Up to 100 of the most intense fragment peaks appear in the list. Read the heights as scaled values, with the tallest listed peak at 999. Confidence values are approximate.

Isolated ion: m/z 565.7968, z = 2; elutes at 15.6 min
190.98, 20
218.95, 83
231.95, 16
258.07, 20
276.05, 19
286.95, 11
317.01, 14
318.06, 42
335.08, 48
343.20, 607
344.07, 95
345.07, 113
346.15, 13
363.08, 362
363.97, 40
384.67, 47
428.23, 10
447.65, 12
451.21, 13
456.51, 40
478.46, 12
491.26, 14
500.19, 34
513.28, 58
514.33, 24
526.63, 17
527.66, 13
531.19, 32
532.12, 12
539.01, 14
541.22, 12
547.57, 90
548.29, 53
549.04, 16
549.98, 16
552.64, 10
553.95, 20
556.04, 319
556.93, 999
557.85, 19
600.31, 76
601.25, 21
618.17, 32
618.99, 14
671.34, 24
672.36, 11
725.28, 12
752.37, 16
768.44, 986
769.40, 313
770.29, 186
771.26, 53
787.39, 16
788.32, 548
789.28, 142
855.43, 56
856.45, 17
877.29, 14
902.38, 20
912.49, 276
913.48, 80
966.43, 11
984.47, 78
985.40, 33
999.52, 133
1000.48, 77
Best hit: MSGSPASGIPVK
Probability correct: 99%
Mods: none
Chemical formula: C48H83N13O16S
Error: -1.0 ppm
Intensity explained: 81%
Annotation: 343.20 is y3, 513.28 is y5, 600.31 is y6, 671.34 is y7, 768.44 is y8, 384.67 is y8 2+, 855.43 is y9, 912.49 is y10, 999.52 is y11, 500.19 is y11 2+, 218.95 is b2, 363.08 is b4, 531.19 is b6, 618.17 is b7, 788.32 is b9, 984.47 is b11, 345.07 is b4-H2O, 335.08 is a4, 556.93 is precursor-H2O 2+, 363.97 is b4 isotope, 514.33 is y5 isotope, 532.12 is b6 isotope, 601.25 is y6 isotope, 618.99 is b7 isotope, 672.36 is y7 isotope, 769.40 is y8 isotope, 789.28 is b9 isotope, 856.45 is y9 isotope, 913.48 is y10 isotope, 985.40 is b11 isotope, 1000.48 is y11 isotope

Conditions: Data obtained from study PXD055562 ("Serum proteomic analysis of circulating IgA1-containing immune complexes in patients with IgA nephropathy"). In terms of species, the sample is from Homo sapiens. Sample details: material: blood serum; extract: monomeric IgA1 fraction. The proteins had been digested by trypsin. The mass spectrometer used for acquisition was LTQ Orbitrap Velos. Fragment tolerance: 0.5 m/z.